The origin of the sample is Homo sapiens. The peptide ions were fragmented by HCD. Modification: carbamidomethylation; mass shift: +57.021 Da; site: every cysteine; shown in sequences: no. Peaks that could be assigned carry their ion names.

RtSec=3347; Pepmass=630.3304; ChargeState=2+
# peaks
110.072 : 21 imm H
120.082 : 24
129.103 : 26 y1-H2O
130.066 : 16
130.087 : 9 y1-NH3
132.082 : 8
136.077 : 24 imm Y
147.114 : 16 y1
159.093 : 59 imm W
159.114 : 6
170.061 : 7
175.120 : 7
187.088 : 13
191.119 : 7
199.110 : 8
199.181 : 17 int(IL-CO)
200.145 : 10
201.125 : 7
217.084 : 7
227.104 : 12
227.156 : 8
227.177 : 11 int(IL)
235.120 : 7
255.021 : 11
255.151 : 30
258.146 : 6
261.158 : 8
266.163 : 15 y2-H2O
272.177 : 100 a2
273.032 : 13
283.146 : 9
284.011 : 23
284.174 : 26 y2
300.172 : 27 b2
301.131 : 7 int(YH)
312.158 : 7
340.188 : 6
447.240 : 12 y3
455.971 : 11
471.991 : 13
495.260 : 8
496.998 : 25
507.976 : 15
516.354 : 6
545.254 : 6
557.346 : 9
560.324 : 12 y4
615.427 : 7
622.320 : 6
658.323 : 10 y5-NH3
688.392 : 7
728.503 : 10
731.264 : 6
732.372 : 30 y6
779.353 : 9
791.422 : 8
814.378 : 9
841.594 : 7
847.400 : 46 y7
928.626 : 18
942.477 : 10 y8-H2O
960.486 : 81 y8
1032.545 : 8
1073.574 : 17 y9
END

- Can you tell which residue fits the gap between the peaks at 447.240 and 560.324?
  The match is leucine or isoleucine (L/I): gap 113.084, residue mass 113.084.

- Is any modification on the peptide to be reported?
  Negative.

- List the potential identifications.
  WILDGDLYHK (confidence 99%)

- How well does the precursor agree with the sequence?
  Compared with the calculated m/z (630.3246), the error amounts to +9.2 ppm.